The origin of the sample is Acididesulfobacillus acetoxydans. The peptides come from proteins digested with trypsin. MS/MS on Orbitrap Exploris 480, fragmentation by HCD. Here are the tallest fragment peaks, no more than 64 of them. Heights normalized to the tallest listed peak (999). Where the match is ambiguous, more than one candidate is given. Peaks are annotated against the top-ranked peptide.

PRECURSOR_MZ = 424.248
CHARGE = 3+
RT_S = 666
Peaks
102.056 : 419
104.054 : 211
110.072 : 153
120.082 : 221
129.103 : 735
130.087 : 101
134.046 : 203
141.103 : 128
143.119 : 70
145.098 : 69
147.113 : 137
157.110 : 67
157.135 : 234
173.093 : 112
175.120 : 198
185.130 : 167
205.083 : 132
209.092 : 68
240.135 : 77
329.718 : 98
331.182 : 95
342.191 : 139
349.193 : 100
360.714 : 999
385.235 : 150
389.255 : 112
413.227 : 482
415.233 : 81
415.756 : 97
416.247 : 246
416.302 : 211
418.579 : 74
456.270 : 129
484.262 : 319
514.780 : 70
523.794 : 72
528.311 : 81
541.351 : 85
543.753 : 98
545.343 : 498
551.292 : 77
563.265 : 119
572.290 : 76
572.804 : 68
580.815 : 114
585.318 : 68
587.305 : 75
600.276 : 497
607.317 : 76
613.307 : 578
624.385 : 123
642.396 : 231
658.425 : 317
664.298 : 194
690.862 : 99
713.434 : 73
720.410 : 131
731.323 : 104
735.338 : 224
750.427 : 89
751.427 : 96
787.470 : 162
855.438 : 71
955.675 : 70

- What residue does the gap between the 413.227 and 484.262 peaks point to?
  The separation is 71.035, consistent with alanine (A) at residue mass 71.037.

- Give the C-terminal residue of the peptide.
  Residue: arginine (R).

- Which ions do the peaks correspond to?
  175.120 -> y1+ | 416.302 -> y3+ | 545.343 -> y4+ | 658.425 -> y5+ | 329.718 -> y5++ | 787.470 -> y6+ | 342.191 -> b3+ | 413.227 -> b4+ | 484.262 -> b5+ | 613.307 -> b6+ | 855.438 -> b8+ | 157.110 -> y1-H2O+ | 528.311 -> y4-NH3+ | 385.235 -> y6-H2O++ | 456.270 -> y8-H2O++ | 102.056 -> immonium E

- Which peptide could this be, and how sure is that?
  RANAAEIEKLR (0.99)

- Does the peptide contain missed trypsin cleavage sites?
  2 in total, after R1 and K9.

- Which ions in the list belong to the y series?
  y1, y3, y4, y5 and y6.